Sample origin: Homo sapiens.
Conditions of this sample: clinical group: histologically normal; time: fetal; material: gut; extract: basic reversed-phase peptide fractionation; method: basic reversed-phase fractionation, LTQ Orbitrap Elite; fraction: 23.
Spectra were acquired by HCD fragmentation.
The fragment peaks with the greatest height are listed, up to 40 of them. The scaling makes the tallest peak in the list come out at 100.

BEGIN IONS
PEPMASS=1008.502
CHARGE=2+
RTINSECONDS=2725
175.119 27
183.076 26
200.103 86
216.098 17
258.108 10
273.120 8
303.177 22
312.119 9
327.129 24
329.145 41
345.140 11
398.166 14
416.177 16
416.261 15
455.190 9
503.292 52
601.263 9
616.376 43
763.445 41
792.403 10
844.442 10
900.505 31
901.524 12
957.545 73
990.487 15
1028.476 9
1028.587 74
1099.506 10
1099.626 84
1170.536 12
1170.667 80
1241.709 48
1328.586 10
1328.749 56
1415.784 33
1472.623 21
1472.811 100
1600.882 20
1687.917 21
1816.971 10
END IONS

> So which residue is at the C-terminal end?
The residue is arginine (R).

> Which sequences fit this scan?
AQESQGSSAAAAGHFLSLQR
Confidence: 99%

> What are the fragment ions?
175.12  y1
303.18  y2
416.26  y3
503.29  y4
616.38  y5
763.45  y6
900.51  y7
200.10  b2
329.15  b3
416.18  b4
792.40  y16-17^2
183.08  b2-17
312.12  b3-17
398.17  b4-18
216.10  SQ internal
258.11  QE internal
273.12  SQG internal
327.13  QES-18 internal
345.14  QES internal

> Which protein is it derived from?
Apical endosomal glycoprotein (MAMDC4, Q6UXC1), residues 518 to 537.

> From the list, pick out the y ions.
y1, y2, y3, y4, y5, y6 and y7.

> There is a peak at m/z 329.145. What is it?
The ion observed at m/z 329.145 is b3. It represents the first 3 residues (AQE), charge 1+.

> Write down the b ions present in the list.
b2, b3 and b4.